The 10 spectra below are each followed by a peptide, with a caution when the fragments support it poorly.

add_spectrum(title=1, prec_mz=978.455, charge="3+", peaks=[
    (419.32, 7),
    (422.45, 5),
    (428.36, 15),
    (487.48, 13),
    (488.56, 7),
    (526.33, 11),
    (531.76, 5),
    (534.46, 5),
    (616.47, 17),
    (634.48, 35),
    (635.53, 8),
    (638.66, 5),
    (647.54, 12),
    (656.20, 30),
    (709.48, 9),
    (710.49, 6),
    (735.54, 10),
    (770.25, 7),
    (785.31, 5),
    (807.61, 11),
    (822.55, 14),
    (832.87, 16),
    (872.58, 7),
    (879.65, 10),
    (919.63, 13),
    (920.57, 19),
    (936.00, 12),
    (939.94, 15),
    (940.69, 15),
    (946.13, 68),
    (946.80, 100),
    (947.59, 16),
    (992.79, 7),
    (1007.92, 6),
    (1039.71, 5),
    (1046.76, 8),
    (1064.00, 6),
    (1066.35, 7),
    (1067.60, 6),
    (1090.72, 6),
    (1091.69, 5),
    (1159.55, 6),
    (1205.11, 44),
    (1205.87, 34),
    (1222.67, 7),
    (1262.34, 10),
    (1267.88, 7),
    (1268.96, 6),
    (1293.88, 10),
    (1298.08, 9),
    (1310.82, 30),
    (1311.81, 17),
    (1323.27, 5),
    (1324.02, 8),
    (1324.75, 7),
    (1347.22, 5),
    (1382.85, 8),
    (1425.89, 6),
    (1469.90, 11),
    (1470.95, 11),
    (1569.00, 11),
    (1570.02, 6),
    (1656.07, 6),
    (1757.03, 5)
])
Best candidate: RS[Phospho]SDPALIGLSTSVSDSNFSSEEPSRK
Match confidence: 0.55
Close rivals: RSS[Phospho]DPALIGLSTSVSDSNFSSEEPSRK (confidence 0.45)
The fragments leave the site open.
Interpreted peaks under the best match:
y4	487.48
y5	616.47
y8	919.63
y12	1382.85
y13	1469.90
y13 2+	735.54
y16	1757.03
y24 2+	1262.34
b4	526.33
b7	807.61
b8	920.57
b10	1090.72
b4-H3PO4	428.36
b7-H3PO4	709.48
b8-H3PO4	822.55
b9-H3PO4	879.65
b10-H3PO4	992.79
b13-H3PO4 2+ or y11 2+	634.48
b16-H3PO4 or y14	1569.00
parent-H3PO4 3+	946.13
b10 13C	1091.69
y13 13C	1470.95

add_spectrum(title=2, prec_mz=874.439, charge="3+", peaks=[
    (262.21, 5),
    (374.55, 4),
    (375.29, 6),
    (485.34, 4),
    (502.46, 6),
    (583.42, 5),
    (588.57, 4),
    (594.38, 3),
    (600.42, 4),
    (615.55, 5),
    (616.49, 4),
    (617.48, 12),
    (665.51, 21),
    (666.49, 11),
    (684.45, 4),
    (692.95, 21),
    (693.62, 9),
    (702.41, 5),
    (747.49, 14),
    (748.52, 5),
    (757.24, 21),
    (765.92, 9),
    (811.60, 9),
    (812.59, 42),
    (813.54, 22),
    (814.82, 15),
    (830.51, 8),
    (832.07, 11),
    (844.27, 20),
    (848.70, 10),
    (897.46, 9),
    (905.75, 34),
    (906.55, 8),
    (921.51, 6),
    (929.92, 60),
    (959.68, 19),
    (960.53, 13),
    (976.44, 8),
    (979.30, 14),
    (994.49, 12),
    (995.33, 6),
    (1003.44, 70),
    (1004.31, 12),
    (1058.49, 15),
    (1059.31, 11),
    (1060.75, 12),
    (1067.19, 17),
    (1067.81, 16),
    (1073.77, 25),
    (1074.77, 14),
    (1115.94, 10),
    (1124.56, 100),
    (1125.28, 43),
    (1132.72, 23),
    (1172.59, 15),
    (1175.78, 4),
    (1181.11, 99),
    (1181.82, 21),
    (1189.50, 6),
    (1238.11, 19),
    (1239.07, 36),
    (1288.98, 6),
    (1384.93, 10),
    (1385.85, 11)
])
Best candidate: [Carbamidomethyl]-GFLNQFTEDKPTLNFFYQQVK
Match confidence: 0.70
Close rivals: none in contention
Interpreted peaks:
y3	374.55
y4	502.46
y5	665.51
y6	812.59
y7	959.68
y8	1073.77
y11	1384.93
y11 2+	692.95
y12 2+	757.24
y13 2+	814.82
y15 2+	929.92
y16 2+	1003.44
y17 2+	1067.19
b2	262.21
b3	375.29
b5	617.48
b14 2+	832.07
b15 2+	905.75
b16 2+	979.30
b17 2+	1060.75
b20 2+	1238.11
y4-NH3	485.34
b5-NH3	600.42
b6-NH3	747.49
b8-H2O	976.44
b13-H2O 2+	765.92
y5 13C	666.49
b6-NH3 13C	748.52
y6 13C	813.54
y7 13C	960.53
y8 13C	1074.77

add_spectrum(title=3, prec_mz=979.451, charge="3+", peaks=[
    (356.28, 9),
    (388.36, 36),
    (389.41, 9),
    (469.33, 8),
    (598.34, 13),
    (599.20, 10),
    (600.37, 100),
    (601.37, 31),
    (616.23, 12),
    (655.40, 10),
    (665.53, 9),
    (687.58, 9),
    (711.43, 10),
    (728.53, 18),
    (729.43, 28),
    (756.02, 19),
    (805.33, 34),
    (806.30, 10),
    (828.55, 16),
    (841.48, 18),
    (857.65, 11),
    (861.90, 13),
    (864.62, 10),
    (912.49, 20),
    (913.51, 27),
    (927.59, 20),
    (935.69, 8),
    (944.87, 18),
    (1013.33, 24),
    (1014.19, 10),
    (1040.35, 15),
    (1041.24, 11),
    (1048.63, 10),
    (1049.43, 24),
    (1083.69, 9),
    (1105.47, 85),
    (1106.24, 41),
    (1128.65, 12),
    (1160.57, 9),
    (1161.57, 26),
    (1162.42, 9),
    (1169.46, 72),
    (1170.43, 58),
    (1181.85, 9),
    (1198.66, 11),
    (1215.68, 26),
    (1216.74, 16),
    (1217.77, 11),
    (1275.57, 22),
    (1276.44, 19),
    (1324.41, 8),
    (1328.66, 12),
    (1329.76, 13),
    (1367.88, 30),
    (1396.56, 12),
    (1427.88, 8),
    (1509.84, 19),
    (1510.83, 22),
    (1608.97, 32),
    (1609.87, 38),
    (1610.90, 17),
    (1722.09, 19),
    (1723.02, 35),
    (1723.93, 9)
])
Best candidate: FGELEGWAPSHYLVLDENEQPDPSGK with a sodium ion in place of a proton (+21.982 Da); the site is not settled
Match confidence: 0.90
Close rivals: none in contention
Interpreted peaks:
y4	388.36
y6	600.37
y7	728.53
y8	857.65
y11	1215.68
y12	1328.66
y13	1427.88
y18 2+	1013.33
y19 2+	1048.63
b3	356.28
b4	469.33
b5	598.34
b6	655.40
b7	841.48
b8	912.49
b13	1509.84
b14	1608.97
b14 2+	805.33
b15	1722.09
b19 2+	1105.47
b20 2+	1169.46
y7-NH3	711.43
y10-NH3	1083.69
y11-NH3	1198.66
y4 13C	389.41
y6 13C	601.37
y11 13C	1216.74
y12 13C	1329.76
b13 13C	1510.83
b14 13C	1609.87

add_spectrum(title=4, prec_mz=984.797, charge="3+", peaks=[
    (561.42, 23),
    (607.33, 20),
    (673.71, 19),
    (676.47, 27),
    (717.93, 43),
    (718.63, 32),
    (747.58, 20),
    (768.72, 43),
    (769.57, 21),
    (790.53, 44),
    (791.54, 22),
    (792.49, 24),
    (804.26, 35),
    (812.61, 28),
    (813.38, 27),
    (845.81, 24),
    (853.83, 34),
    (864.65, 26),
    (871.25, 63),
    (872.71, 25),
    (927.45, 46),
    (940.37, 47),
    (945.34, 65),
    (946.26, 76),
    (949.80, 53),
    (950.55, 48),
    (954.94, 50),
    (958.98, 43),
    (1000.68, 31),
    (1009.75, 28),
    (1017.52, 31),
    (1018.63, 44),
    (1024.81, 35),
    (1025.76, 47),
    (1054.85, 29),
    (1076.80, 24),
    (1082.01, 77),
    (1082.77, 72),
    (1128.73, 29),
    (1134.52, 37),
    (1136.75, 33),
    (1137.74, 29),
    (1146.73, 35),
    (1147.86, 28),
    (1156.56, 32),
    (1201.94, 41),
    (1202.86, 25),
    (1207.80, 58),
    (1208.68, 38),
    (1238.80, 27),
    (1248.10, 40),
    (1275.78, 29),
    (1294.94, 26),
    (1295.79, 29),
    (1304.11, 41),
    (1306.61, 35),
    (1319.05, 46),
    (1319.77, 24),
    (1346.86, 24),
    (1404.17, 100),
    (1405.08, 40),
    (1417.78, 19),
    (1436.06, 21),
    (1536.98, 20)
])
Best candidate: SC[Carbamidomethyl]VLFNC[Carbamidomethyl]AALASQIAAEQ[Deamidated]NLDNDEGLK
Match confidence: 0.35
Close rivals: SC[Carbamidomethyl]VLFNC[Carbamidomethyl]AALASQIAAEQN[Deamidated]LDNDEGLK (confidence 0.30); SC[Carbamidomethyl]VLFN[Deamidated]C[Carbamidomethyl]AALASQIAAEQNLDNDEGLK (confidence 0.20); SC[Carbamidomethyl]VLFNC[Carbamidomethyl]AALASQIAAEQNLDN[Deamidated]DEGLK (confidence 0.10)
The fragments leave the site open.
Interpreted peaks under the best match:
y5	561.42
y7	790.53
y9	1017.52
y10	1146.73
y11	1275.78
y12 2+	673.71
y13	1417.78
y24 2+	1304.11
b5	607.33
b14 2+	768.72
b15 2+	804.26
b19 2+	1025.76
b20 2+	1082.01
b24 2+	1319.05
y16-H2O 2+	864.65
b25 2+ or y12	1346.86
y7 13C	791.54
y10 13C	1147.86

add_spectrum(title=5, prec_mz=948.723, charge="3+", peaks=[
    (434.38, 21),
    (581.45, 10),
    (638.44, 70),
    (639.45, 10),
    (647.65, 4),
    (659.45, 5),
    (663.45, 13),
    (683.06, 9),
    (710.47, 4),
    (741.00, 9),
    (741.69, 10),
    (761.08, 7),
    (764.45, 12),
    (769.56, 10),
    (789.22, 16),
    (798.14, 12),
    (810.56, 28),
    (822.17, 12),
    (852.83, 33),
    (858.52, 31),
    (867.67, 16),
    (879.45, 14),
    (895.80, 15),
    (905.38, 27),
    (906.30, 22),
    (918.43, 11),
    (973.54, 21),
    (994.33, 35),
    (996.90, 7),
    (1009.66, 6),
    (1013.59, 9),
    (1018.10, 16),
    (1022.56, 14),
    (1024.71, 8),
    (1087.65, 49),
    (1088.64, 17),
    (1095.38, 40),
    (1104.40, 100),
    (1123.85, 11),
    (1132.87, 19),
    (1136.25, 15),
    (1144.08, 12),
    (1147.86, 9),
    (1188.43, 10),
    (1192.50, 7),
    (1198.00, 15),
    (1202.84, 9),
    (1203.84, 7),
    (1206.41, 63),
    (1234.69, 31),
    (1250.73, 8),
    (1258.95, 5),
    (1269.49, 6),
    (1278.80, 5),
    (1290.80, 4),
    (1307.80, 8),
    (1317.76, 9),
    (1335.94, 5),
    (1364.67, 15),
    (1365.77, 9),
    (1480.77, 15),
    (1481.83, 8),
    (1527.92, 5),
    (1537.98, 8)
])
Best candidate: [Dimethyl]-RGAYGGGYGGYDDYGGYNDGYGFGSDR
Match confidence: 0.90
Close rivals: none in contention
Modifications: dimethylation on the N-terminus | Chemical formula: C125H162N34O44 | Cleavages seen: 16 of 26
Interpreted peaks:
y4	434.38
y5	581.45
y6	638.44
y8	858.52
y9	973.54
y11	1250.73
y12	1307.80
y13	1364.67
y13 2+	683.06
y14	1527.92
y14 2+	764.45
y15 2+	822.17
y19 2+	1018.10
b7	647.65
b8	810.56
b9	867.67
b13	1317.76
b13 2+	659.45
b14	1480.77
b14 2+	741.00
b15 2+	769.56
b16 2+	798.14
b19 2+	994.33
b20 2+	1022.56
b21 2+	1104.40
b22 2+	1132.87
b23 2+	1206.41
b24 2+	1234.69
b26 2+	1335.94
b16-H2O 2+	789.22
b20-H2O 2+	1013.59
y16 2+ or b17 2+	879.45
b11 or y10	1087.65
y6 13C	639.45
y13 13C	1365.77
b14 13C	1481.83

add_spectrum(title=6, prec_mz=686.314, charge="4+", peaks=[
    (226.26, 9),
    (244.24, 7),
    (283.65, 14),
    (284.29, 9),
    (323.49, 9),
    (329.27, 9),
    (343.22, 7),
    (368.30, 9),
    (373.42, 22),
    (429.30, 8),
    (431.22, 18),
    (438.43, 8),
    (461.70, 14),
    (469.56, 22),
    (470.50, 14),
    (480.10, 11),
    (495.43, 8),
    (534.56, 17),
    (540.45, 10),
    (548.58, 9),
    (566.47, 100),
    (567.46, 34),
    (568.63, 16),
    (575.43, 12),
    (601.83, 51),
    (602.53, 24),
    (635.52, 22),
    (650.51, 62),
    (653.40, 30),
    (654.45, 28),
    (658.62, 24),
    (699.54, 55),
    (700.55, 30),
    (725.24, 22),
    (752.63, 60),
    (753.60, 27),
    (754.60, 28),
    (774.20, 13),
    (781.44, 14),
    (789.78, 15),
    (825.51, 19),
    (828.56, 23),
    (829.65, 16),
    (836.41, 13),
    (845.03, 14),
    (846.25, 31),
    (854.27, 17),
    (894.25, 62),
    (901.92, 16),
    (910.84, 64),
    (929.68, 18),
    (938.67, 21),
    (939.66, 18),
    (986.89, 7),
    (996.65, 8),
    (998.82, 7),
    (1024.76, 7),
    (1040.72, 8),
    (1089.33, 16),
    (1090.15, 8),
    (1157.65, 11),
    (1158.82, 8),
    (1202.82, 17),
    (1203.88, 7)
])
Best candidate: SGHAWSGAANQEDKS[Phospho]PTWGEPPKPK
Match confidence: 0.95
Close rivals: none in contention
Modifications: phosphorylation on S15 | Chemical formula: C117H173N34O41P | Cleavages seen: 10 of 24
Interpreted peaks:
y2	244.24
y4	469.56
y5	566.47
y7	752.63
y8	938.67
y13 2+	774.20
b8	754.60
b9	825.51
b11 2+	534.56
b19 2+	1024.76
b20 2+	1089.33
y5-H2O	548.58
y13-H3PO4 2+	725.24
y14-H3PO4 2+	789.78
y16-H3PO4 2+	910.84
b17-H3PO4 2+	854.27
y5 13C	567.46
y7 13C	753.60

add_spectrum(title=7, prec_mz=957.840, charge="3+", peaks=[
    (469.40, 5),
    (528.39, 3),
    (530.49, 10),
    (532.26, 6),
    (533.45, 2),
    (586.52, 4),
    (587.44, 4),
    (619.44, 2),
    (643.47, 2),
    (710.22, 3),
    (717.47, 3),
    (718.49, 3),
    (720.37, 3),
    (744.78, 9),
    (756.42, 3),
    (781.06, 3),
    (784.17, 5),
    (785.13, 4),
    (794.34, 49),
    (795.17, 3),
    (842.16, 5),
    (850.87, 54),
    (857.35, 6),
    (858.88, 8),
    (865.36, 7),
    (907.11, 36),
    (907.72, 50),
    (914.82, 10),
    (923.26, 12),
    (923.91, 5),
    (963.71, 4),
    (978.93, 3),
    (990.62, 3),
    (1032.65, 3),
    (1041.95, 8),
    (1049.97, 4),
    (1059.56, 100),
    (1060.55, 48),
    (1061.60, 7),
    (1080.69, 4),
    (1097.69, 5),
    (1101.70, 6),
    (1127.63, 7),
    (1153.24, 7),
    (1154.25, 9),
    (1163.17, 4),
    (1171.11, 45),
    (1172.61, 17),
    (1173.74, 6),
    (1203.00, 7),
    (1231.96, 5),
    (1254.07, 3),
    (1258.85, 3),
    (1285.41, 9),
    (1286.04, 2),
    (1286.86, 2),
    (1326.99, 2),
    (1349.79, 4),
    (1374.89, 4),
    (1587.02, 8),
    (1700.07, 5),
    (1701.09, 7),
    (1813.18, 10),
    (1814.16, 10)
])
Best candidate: unknown

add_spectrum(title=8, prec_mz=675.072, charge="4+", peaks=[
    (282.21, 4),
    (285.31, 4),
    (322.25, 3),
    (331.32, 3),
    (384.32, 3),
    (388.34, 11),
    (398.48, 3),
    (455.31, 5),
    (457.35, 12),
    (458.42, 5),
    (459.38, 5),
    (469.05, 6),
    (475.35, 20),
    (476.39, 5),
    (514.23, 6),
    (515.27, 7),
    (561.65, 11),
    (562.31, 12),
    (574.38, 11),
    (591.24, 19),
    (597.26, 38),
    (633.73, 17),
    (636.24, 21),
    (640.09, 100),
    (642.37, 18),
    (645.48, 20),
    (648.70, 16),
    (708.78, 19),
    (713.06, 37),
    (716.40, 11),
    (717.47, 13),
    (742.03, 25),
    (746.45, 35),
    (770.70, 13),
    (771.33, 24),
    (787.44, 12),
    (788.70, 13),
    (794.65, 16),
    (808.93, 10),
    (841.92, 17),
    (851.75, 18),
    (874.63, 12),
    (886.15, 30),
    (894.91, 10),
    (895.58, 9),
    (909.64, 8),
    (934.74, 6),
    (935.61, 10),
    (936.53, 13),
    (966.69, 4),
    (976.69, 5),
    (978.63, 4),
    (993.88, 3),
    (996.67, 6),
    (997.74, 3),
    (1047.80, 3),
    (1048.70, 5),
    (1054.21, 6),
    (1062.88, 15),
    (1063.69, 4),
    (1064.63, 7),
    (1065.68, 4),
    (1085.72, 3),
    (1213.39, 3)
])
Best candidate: N[Deamidated]GLHRPVSTDFAQYNSYGDVSGGVR
Match confidence: 0.85
Close rivals: NGLHR[Deamidated]PVSTDFAQYNSYGDVSGGVR (confidence 0.05)
The fragments leave the site open.
Modifications: deamidation on N1 | Chemical formula: C116H173N35O40 | Cleavages seen: 11 of 24
Interpreted peaks under the best match:
y3	331.32
y5	475.35
y6	574.38
y8	746.45
y9 2+	455.31
b12 2+	648.70
b13 2+	713.06
b14 2+	794.65
b15 2+	851.75
b16 2+	894.91
b16 3+	597.26
b17 2+	976.69
b19 2+	1062.88
b19 3+	708.78
b20 3+	742.03
b23 3+	808.93
b24 3+	841.92
y5-H2O	457.35
b12-H2O 2+	640.09
b16-H2O 2+	886.15
y4 or b7 2+	388.34
y9 or y17-H2O 2+	909.64
y5-H2O 13C	458.42
y5 13C	476.39

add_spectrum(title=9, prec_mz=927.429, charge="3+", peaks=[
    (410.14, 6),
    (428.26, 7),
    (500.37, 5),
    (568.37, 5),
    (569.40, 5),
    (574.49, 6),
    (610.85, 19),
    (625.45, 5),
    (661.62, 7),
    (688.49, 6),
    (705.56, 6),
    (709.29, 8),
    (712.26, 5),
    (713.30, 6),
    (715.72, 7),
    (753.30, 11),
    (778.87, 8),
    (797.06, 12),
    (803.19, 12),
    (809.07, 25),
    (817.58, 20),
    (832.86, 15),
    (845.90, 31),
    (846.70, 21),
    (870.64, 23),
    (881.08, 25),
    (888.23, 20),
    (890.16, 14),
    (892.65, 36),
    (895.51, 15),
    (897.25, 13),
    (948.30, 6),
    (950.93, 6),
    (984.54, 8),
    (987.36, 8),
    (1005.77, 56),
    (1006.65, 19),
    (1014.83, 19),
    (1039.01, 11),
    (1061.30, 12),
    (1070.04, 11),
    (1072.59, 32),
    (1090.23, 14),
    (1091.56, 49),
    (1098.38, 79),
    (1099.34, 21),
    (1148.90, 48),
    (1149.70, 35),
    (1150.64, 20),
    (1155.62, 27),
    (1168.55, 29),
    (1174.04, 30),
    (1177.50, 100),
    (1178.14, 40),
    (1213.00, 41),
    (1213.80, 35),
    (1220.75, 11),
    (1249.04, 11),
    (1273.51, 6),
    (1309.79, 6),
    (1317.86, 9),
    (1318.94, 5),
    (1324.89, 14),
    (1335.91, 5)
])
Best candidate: NGLAAGTGQ[Deamidated]GDFGPNSDGSFHASSSLTVK
Match confidence: 0.60
Close rivals: NGLAAGTGQGDFGPN[Deamidated]SDGSFHASSSLTVK (confidence 0.15); N[Deamidated]GLAAGTGQGDFGPNSDGSFHASSSLTVK (confidence 0.10)
The fragments leave the site open.
Interpreted peaks under the best match:
y12	1220.75
y12 2+	610.85
y16 2+	817.58
y17 2+	845.90
y20 2+	1005.77
y21 2+	1070.04
y22 2+	1098.38
y23 2+	1148.90
y24 2+	1177.50
y25 2+	1213.00
y26 2+	1249.04
y26 3+	832.86
y27 3+	870.64
b28 2+	1317.86
y24-H2O 2+	1168.55
b5-NH3	410.14
b7-NH3	568.37
b9-H2O	753.30

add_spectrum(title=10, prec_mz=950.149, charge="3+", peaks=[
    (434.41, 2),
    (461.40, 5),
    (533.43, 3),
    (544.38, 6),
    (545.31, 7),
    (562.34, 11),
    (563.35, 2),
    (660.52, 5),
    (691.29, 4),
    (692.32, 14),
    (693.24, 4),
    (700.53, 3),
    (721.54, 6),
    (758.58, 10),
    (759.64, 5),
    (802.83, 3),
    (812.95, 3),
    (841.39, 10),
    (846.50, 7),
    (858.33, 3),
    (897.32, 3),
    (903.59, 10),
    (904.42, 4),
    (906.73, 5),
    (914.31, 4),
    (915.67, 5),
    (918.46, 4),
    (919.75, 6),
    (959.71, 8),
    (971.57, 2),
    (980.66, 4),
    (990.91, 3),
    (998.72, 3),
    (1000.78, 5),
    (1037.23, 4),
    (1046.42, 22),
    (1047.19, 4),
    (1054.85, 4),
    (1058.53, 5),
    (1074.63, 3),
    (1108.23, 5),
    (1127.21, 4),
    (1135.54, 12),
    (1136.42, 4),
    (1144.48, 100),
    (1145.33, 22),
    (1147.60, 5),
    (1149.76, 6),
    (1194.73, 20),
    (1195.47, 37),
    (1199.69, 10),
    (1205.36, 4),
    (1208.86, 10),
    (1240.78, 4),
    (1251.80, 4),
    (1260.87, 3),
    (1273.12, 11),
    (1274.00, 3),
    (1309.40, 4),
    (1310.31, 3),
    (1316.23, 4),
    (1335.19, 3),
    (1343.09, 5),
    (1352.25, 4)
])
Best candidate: [Acetyl]-ASFITPVPGGVGPMTVAMLMQSTVESAK
Match confidence: 0.40
Close rivals: none in contention
Interpreted peaks:
y4	434.41
y5	533.43
y7	721.54
y9	980.66
y21 2+	1046.42
y23 2+	1144.48
b4	461.40
b5	562.34
b7	758.58
b22 2+	1108.23
b25 2+	1273.12
b5-H2O	544.38
y23-H2O 2+ or y23-NH3 2+	1135.54
y24 2+ or a13	1194.73
b5 13C	563.35
b7 13C	759.64

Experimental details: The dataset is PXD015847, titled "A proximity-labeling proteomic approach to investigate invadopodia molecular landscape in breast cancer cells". Derived from Homo sapiens. Protease: trypsin. The instrument was LTQ Orbitrap Velos. MS2 resolution: low (0.5 m/z tolerance).